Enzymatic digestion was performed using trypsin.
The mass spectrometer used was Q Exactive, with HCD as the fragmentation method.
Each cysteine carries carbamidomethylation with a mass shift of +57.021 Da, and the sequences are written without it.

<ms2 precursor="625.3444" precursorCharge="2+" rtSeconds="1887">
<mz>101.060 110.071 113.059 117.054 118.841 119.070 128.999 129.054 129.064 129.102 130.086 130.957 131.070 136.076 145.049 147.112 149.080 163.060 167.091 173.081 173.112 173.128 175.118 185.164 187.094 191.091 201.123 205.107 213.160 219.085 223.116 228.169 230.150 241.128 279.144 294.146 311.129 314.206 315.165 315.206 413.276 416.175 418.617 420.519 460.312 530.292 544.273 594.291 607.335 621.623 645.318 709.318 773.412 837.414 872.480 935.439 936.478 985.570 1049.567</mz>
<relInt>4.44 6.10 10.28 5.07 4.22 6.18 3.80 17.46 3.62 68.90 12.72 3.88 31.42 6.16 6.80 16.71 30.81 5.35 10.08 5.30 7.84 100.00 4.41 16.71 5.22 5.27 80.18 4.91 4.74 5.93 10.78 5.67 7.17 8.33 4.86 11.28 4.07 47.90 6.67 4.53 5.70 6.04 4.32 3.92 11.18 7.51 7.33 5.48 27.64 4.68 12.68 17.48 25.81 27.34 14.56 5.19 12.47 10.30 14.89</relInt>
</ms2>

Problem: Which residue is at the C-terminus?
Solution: That is lysine (K).

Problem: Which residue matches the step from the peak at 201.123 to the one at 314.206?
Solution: The two peaks differ by 113.083; this matches leucine or isoleucine (L/I), residue mass 113.084.

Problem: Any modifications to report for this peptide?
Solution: Yes. Modification(s): oxidation on M10.

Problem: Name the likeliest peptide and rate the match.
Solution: SILVKDTQAM[Oxidation]K, very high

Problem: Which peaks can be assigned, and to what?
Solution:
147.11: y1 +K
294.15: y2 +M[Oxidation]
594.29: y5 +TQA
709.32: y6 +D
837.41: y7 +K
936.48: y8 +V
1049.57: y9 +L
201.12: b2 +SI
314.21: b3 +L
413.28: b4 +V
129.10: y1-H2O
130.09: y1-NH3
230.15: y2-CH4SO
530.29: y5-CH4SO
645.32: y6-CH4SO
773.41: y7-CH4SO
872.48: y8-CH4SO
985.57: y9-CH4SO
173.13: a2
185.16: int(LV-CO)
213.16: int(LV)
228.17: int(VK)
416.18: int(DTQA)